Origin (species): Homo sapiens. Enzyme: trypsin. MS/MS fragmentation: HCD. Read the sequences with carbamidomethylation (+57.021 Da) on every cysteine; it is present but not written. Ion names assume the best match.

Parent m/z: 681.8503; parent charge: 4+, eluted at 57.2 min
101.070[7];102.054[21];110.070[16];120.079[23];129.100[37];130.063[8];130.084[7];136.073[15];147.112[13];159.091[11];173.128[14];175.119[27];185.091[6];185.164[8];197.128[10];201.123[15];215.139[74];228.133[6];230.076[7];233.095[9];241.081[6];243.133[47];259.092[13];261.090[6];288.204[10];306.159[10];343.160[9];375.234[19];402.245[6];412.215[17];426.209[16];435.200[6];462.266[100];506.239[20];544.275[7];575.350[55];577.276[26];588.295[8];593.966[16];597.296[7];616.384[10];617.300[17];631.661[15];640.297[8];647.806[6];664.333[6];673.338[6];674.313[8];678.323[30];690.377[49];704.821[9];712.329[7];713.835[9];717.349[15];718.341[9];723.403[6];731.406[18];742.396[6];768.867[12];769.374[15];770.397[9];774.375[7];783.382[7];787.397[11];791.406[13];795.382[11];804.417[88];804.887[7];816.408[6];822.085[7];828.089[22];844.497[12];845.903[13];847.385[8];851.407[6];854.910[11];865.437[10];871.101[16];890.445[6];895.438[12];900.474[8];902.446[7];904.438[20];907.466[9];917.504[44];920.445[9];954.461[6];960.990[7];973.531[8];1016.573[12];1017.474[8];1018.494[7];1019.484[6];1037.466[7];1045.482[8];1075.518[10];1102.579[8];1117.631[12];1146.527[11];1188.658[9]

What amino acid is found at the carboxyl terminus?
R, that is, arginine.

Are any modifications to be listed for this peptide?
No, none.

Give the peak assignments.
y1 +R = 175.119, y2 +L = 288.204, y3 +S = 375.234, y4 +S = 462.266, y5 +L = 575.350, y6 +D = 690.377, y7 +N = 804.417, y8 +L = 917.504, y9 +V = 1016.573, y11 +AT = 1188.658, y13^2 +EK = 723.403, y21^3 = 828.089, y22^3 +E = 871.101, b2 +LE = 243.133, b6 = 770.397, b7 +H = 907.466, b10^2 +QED = 640.297, b11^2 +E = 704.821, b12^2 +K = 768.867, b14^2 +AT = 854.910, b15^2 +V = 904.438, b16^2 +L = 960.990, b18^2 +ND = 1075.518, b18^3 = 717.349, y7-17 = 787.397, y8-17 = 900.474, b8-17 = 1018.494, b13-18^2 = 795.382, b14-18^2 = 845.903, b15-18^2 = 895.438, a2 = 215.139, int(TV-28) = 173.128, int(TV) = 201.123, int(LN) = 228.133, int(ND) = 230.076, int(EE-18) = 241.081, int(EE) = 259.092, int(LND) = 343.160, imm Q = 101.070, imm E = 102.054, imm H = 110.070, b12^2 isotope = 769.374

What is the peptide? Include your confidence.
LEEELRHQEDEKATVLNDLSSLR, probability 0.99

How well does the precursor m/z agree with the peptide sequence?
Theoretical m/z 681.8504; mass error -0.2 ppm.

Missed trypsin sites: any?
n = 2; after R6 and K12.